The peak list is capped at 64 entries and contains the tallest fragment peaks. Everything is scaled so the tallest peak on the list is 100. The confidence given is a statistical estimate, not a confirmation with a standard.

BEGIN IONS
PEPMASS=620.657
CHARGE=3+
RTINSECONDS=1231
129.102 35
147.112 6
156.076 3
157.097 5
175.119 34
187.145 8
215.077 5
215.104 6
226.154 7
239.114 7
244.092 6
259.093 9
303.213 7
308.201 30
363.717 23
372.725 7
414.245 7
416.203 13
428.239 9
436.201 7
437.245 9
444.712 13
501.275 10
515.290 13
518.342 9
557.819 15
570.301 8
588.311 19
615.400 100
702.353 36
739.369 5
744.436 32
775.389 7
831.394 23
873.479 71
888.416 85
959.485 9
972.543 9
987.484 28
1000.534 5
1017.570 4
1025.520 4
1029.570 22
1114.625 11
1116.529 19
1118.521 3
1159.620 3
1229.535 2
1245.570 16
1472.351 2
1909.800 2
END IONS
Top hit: RGISSSNEGVEEPSKKR
Certainty: secure
Formula: C75H130N26O29 | Share of listed intensity explained: 87% | Cleavages seen: 12 of 16 | Protein match: CDKN2A-interacting protein (Cdkn2aip, Q8BI72) | Organism: Mus musculus | Order not shown by the fragments: R1-S4, S14-K15
Peak labels:
mz,ion
129.10,int(GV-CO)
157.10,int(GV)
175.12,y1+
244.09,int(NE)
259.09,int(EE)
303.21,y2+
308.20,y5++
363.72,y6-H2O++
372.73,y6++
414.25,b4+
416.20,b8++
428.24,y7-H2O++
436.20,b9-NH3++
437.25,y7++
444.71,b9++
501.28,b5+
515.29,y9++
518.34,y4+
570.30,b6-H2O+
588.31,b6+
615.40,y5+
702.35,b7+
744.44,y6+
831.39,b8+
873.48,y7+
888.42,b9+
959.49,a10+
972.54,y8+
987.48,b10+
1029.57,y9+
1116.53,b11+
1245.57,b12+

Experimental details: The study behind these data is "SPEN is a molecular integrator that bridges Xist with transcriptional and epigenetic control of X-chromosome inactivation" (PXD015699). Species sampled: Mus musculus. enzyme=trypsin. Fragmentation: HCD; instrument: Q Exactive HF-X.